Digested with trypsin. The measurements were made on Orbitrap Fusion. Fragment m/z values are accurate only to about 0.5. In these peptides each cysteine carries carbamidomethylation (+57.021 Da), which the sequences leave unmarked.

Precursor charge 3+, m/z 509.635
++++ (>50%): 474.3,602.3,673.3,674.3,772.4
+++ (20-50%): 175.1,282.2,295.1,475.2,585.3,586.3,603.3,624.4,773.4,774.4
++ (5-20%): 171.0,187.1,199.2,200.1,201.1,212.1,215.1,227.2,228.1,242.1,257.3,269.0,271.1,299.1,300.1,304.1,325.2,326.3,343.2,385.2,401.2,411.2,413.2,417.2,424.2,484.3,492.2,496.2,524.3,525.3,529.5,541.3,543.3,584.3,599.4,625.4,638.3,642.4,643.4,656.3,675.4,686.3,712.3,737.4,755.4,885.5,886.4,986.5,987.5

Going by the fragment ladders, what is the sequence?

Neutral precursor mass: 1525.883 Da, from m/z 509.635 at charge 3+.

Take water plus a proton (19.018) as the start and read the y series from the C-terminus:
y1 175.1: +156.1 = R
y2 304.1: +129.0 = E
y3 417.2: +113.1 = L/I
y4 474.3: +57.1 = G
y5 602.3: +128.0 = K/Q
y6 673.3: +71.0 = A
y7 772.4: +99.1 = V
y8 885.5: +113.1 = L/I
y9 986.5: +101.0 = T
Beyond the last y ion, up to the whole peptide (MH+): 540.4 = residues left unassigned

b-ion series, N-terminus onward, starting at 1.007 (a proton):
b? 187.1: +186.1 = a mass that would fit W, or A + D, or E + G, or S + V
b? 413.2: +226.1 = a mass that would fit E + P, or L/I + L/I
b? 541.3: +128.1 = K/Q
b? 642.4: +101.1 = T

Combined: <186.1><226.1>(K/Q)TLVA(K/Q)GLER. These steps give only the mass of each gap. Any L could be I.

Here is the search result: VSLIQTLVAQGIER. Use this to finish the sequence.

- VS: calculated 186.100, observed 186.1
- LI: calculated 226.168, observed 226.1
The whole peptide comes to 1525.883 Da, against 1525.883 measured.

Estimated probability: 0.99
Labelled peaks:
175.1,y1+
304.1,y2+
417.2,y3+
474.3,y4+
602.3,y5+
673.3,y6+
772.4,y7+
885.5,y8+
986.5,y9+
187.1,b2+
413.2,b4+
541.3,b5+
642.4,b6+
584.3,y5-H2O+
585.3,y5-NH3+
656.3,y6-NH3+
282.2,b3-H2O+
524.3,b5-NH3+
624.4,b6-H2O+
737.4,b7-H2O+
385.2,a4+
755.4,b7+ or y7-NH3+
603.3,y5+ isotope
674.3,y6+ isotope
773.4,y7+ isotope
886.4,y8+ isotope